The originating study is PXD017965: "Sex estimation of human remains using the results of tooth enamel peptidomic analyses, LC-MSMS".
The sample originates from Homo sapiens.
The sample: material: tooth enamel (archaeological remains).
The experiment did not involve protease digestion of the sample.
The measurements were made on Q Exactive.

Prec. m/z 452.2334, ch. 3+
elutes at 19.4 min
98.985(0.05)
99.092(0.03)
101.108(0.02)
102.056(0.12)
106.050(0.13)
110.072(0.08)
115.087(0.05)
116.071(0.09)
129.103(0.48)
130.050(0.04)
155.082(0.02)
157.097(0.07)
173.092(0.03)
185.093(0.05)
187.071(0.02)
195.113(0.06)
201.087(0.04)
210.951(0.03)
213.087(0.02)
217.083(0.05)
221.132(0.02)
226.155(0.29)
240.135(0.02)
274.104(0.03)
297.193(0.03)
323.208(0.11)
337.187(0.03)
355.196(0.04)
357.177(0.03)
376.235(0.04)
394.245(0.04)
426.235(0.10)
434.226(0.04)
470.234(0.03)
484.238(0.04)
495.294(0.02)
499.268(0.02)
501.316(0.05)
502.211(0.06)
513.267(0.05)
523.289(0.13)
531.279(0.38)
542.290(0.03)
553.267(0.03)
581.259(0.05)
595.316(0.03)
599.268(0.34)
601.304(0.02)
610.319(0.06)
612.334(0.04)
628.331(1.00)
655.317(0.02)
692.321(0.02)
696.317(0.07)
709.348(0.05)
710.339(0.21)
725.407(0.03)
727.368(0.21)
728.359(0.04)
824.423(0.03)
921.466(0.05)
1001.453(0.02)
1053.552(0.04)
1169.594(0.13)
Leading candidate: KPKEEDPPKAES (high)
Mods: none | Molecular formula: C58H95N15O22 | Mass error: +0.6 ppm | Source protein: Enamelin (ENAM, Q9NRM1) | Location: 226-237 | Protein's organism: Homo sapiens
Fragment matches: y1 +S 106.05, y4 +KAE 434.23, y5 +P 531.28, y6 +P 628.33, y9 +EED 1001.45, b2 +KP 226.16, b5 +KEE 612.33, b6 +D 727.37, b7 +P 824.42, b8 +P 921.47, y2-H2O 217.08, y5-H2O 513.27, y6-H2O 610.32, b5-NH3 595.32, b6-H2O 709.35, b6-NH3 710.34, a1 101.11, AE-CO internal 173.09, DP-CO internal 185.09, PP internal 195.11, AE internal 201.09, DP internal 213.09, PKA internal 297.19, PPK internal 323.21, PKE-H2O internal 337.19, PKE internal 355.20, PPKA internal 394.25, PKAE internal 426.24, PKEE internal 484.24, PPKAE internal 523.29, PKEED internal 599.27, Imm-E 102.06